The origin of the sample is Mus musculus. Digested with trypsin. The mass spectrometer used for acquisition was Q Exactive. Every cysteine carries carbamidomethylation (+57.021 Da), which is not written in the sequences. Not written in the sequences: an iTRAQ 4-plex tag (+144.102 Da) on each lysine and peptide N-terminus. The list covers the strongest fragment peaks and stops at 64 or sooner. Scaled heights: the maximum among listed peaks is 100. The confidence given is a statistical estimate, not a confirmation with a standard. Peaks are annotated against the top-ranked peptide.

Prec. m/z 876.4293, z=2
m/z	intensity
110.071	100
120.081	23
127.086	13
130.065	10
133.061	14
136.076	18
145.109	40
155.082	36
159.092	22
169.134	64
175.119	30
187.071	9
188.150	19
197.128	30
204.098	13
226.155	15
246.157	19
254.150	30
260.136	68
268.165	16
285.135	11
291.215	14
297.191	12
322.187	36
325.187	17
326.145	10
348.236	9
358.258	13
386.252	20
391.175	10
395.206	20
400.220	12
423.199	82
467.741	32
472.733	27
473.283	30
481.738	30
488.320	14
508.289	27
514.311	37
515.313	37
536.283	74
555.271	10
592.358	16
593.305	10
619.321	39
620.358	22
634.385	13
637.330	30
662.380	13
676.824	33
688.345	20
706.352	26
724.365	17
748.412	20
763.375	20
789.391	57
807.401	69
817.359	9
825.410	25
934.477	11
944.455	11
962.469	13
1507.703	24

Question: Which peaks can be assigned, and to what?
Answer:
| m/z | ion |
|---|---|
| 133.061 | y1 +N |
| 204.098 | y2 +A |
| 400.220 | y4 +PV |
| 260.136 | b1 +D |
| 423.199 | b2 +Y |
| 536.283 | b3 +I |
| 637.330 | b4 +T |
| 724.365 | b5 +S |
| 825.410 | b6 +T |
| 962.469 | b7 +H |
| 481.738 | b7++ |
| 555.271 | b8++ +F |
| 676.824 | b10++ +WG |
| 187.071 | y2-NH3 |
| 619.321 | b4-H2O |
| 706.352 | b5-H2O |
| 807.401 | b6-H2O |
| 944.455 | b7-H2O |
| 472.733 | b7-H2O++ |
| 395.206 | a2 |
| 508.289 | a3 |
| 934.477 | a7 |
| 127.086 | internal GP-CO |
| 155.082 | internal GP |
| 169.134 | internal PV-CO |
| 197.128 | internal PV |
| 254.150 | internal GPV |
| 268.165 | internal PVA |
| 285.135 | internal HF |
| 325.187 | internal GPVA |
| 326.145 | internal STH |
| 391.175 | internal FWG |
| 110.071 | imm(H) |
| 120.081 | imm(F) |
| 136.076 | imm(Y) |
| 159.092 | imm(W) |
| 145.109 | cleaved tag |

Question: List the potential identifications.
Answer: DYITSTHFWGPVAN - very strong, 99%

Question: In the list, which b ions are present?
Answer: b1, b2, b3, b4, b5, b6, b7, b8 and b10.

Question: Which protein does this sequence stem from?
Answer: Mitochondrial pyruvate carrier (Gm4984, A0ABJ3HKL2), residues 22 to 35.

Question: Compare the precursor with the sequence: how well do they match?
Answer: Calc. m/z 876.4291, error +0.2 ppm.